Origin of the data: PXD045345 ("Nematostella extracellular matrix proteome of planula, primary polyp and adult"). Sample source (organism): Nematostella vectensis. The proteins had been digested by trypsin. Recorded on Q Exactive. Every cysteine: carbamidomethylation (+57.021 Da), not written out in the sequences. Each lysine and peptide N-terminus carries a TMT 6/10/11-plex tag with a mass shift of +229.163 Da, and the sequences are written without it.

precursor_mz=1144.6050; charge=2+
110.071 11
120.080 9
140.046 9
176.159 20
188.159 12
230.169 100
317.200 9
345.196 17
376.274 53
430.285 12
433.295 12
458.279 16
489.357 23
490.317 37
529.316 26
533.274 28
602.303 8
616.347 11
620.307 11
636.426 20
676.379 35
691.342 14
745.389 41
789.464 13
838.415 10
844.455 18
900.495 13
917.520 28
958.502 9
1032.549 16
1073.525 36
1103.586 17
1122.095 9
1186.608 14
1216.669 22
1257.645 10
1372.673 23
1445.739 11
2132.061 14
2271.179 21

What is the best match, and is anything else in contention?
STDSAFTIDDEQIFLK (0.99)

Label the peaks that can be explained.
376.274 y(1)
489.357 y(2)
636.426 y(3)
317.200 b(1)
533.274 b(3)
620.307 b(4)
691.342 b(5)
838.415 b(6)
120.080 immonium F
230.169 cleaved tag

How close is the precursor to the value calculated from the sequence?
The expected m/z is 1144.6067, making the error -1.5 ppm.